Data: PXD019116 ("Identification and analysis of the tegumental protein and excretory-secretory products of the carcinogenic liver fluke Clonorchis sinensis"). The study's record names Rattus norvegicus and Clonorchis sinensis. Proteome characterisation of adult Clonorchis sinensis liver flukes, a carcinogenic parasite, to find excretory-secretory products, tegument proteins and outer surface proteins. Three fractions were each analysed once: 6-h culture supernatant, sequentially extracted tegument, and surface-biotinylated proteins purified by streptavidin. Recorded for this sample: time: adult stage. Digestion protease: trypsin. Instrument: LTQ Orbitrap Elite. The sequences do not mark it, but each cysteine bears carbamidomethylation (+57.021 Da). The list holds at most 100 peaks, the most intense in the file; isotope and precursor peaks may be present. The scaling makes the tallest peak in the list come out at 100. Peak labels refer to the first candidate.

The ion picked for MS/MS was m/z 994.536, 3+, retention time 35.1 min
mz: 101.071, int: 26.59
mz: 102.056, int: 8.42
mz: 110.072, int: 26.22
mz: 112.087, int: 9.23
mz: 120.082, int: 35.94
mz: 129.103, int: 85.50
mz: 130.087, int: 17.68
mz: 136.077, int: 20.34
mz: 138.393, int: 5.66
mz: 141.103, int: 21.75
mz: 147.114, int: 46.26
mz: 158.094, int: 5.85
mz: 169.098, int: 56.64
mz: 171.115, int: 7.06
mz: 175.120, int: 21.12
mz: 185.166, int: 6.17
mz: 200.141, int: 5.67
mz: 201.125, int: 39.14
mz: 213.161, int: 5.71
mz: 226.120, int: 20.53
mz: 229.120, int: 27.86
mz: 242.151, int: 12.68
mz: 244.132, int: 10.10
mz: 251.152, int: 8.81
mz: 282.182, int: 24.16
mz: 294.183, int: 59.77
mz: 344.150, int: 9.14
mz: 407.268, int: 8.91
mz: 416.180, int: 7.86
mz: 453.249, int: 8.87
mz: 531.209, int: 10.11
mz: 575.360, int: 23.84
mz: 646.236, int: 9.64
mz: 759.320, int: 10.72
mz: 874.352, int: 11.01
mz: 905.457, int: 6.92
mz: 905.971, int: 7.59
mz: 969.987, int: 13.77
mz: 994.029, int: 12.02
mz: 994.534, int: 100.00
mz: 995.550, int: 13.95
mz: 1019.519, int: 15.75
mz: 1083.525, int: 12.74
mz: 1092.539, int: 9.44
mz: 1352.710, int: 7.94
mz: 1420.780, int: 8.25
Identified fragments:
- 147.114: y1+ +K
- 294.183: y2+ +F
- 407.268: y3+ +I
- 575.360: y5+ +PA
- 229.120: b2+ +VE
- 344.150: b3+ +N[Deamidated]
- 759.320: b7+
- 874.352: b8+ +D
- 969.987: b18++
- 1019.519: b19++ +V
- 129.103: y1-H2O+
- 130.087: y1-NH3+
- 201.125: a2+
- 994.534: parent+++
- 141.103: internal-PA-CO
- 169.098: internal-PA
- 226.120: internal-QP
- 242.151: internal-QL
- 244.132: internal-DK
- 282.182: internal-PAI
- 416.180: internal-N[Deamidated]GDK
- 453.249: internal-PAGVQ
- 101.071: Q immonium
- 102.056: E immonium
- 112.087: R-NH3 immonium
- 120.082: F immonium
Interpretation: VEN[Deamidated]GDKDDIETNLLRPAGVQLQPAIFK
Probability correct: 0.90
Runners-up: none
Modifications: deamidation on N3 | Theoretical neutral mass: 2980.5506 Da | Bonds covered: 10 of 26 | Source protein: Myoferlin (CSKR_201251, A0A8T1MNR8) | Location: 339-365 | Organism: Clonorchis sinensis | Measured neutral mass: 2980.586 Da